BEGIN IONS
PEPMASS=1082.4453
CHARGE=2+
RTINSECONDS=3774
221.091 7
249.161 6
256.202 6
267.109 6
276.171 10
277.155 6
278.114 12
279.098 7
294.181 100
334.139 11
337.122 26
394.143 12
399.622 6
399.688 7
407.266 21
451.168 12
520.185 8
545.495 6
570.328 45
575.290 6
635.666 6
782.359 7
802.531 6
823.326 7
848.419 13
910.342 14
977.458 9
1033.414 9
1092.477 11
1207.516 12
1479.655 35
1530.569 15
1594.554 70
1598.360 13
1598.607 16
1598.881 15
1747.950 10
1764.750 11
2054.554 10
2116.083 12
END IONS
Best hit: (+42.01)-MYGGSM(+15.99)SGKDDEYDYLFK, 0.99
Explained intensity: 69%
Bonds covered: 11 of 17
Neutral mass: 2162.876 Da
Stretches of unproven order: M1-Y2, S5-M6, S7-K9, Y13-D14, F17-K18
Peak labels: 294.181 y2 | 1594.554 b14 | 570.328 y4 | 1479.655 y12 | 337.122 b2 | 407.266 y3 | 1530.569 b14-CH4SO | 848.419 y6 | 1207.516 y9 | 451.168 b4 | 394.143 b3 | 278.114 int(YGG) | 1092.477 y8 | 276.171 y2-H2O | 977.458 y7 | 520.185 b5-H2O | 279.098 int(YD) | 221.091 int(YG) | 277.155 y2-NH3

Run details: The sample is from Schistosoma mansoni. The sample: material: esophageal fragment; time: adult, 45 days after mouse infection. The digest was prepared with trypsin.